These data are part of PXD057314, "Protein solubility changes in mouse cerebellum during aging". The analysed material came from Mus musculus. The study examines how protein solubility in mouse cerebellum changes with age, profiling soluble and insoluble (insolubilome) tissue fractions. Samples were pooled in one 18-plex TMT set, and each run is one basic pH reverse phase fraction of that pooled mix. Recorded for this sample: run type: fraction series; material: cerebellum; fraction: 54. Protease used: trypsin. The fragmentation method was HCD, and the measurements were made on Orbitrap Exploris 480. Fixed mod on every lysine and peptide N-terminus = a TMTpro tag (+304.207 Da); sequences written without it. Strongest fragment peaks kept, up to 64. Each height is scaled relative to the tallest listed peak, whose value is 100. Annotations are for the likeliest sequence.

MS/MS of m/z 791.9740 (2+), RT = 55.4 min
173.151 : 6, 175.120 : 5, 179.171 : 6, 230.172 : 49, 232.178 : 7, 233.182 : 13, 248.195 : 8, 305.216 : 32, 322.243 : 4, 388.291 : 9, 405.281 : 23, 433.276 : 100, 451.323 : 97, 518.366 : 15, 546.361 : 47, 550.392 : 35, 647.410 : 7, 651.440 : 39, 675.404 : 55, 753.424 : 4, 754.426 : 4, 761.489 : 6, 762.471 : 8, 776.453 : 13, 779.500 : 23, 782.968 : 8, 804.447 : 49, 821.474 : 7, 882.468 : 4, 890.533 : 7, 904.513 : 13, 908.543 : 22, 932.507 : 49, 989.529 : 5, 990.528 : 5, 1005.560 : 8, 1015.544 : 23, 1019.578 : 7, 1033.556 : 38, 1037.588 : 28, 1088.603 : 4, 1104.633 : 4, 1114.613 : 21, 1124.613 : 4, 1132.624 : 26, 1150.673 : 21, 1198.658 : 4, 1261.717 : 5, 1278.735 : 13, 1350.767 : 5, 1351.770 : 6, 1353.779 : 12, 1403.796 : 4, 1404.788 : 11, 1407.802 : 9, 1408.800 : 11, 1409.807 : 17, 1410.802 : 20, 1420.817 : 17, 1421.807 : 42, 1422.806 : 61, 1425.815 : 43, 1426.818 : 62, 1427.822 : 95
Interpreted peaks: 451.323: y1+ +K | 550.392: y2+ +V | 651.440: y3+ +T | 779.500: y4+ +Q | 908.543: y5+ +E | 1037.588: y6+ +E | 1150.673: y7+ +I | 433.276: b1+ +Q | 546.361: b2+ +I | 675.404: b3+ +E | 804.447: b4+ +E | 932.507: b5+ +Q | 1033.556: b6+ +T | 1132.624: b7+ +V | 761.489: y4-H2O+ | 762.471: y4-NH3+ | 890.533: y5-H2O+ | 1019.578: y6-H2O+ | 1015.544: b6-H2O+ | 1114.613: b7-H2O+ | 405.281: a1+ | 518.366: a2+ | 647.410: a3+ | 776.453: a4+ | 904.513: a5+ | 1005.560: a6+ | 1104.633: a7+ | 782.968: parent-H2O++ | 305.216: intact tag
Top candidate: QIEEQTVK
Posterior probability: 99%
Mods: only the fixed ones; Error: +7.0 ppm; Bonds covered: 7 of 7; Taxon: Mus musculus; Measured neutral mass: 1581.933 Da; Order not shown by the fragments: none